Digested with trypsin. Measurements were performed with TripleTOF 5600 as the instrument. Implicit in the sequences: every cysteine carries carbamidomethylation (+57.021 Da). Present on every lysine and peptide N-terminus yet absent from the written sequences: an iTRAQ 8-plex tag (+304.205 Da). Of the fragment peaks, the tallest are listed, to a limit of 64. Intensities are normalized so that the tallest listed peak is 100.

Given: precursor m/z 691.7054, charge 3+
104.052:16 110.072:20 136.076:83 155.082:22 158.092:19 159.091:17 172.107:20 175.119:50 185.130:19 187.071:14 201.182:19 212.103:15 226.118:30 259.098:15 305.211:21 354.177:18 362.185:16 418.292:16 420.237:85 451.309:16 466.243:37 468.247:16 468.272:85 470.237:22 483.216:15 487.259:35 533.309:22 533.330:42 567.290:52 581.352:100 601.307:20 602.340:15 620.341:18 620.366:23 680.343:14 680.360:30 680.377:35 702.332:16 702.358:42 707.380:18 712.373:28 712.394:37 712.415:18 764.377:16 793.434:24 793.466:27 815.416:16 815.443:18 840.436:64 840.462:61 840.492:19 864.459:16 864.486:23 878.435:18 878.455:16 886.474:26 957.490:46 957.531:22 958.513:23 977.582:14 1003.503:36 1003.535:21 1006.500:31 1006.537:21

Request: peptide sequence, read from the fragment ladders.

The precursor at m/z 691.7054, charge 3+, has a neutral mass of 2072.094 Da.

y series, read from the C-terminus, beginning at water plus a proton (19.018):
y1 175.119: +156.101 = R
y? 487.259: +312.140 = residues not identified by this step
y? 601.307: +114.048 = N
y? 702.358: +101.051 = T
y? 815.443: +113.085 = L/I
y? 886.474: +71.031 = A
Whole peptide (MH+) minus the last y ion: 1186.63 = residues not identified by this step

b series, N-terminal residue first, counted from a proton (1.007):
b1 468.272: +467.265 = Y with the terminal +304.21
b2 581.352: +113.080 = L/I
b3 712.394: +131.042 = M
b4 840.462: +128.068 = Q
b5 1003.535: +163.073 = Y

From b 1003.535, y 886.474 and the neutral mass: 184.10 = possibly P + S

Together the steps give YLMQY(184.10 Da)ALTN(312.140 Da)R, with each open stretch written as its mass. L = Leu or Ile.

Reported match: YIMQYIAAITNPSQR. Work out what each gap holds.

- IA: calculated 184.121, observed 184.10
- PSQ: calculated 312.143, observed 312.140
The whole peptide comes to 2072.103 Da, against 2072.094 measured.

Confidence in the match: 99%
Peak assignments: 104.05 = imm M | 136.08 = imm Y | 158.09 = y1-NH3 | 175.12 = y1 | 305.21 = cleaved tag | 468.27 = b1 | 470.24 = y4-NH3 | 487.26 = y4 | 581.35 = b2 | 601.31 = y5 | 702.36 = y6 | 712.39 = b3 | 815.44 = y7 | 840.46 = b4 | 886.47 = y8 | 1003.54 = b5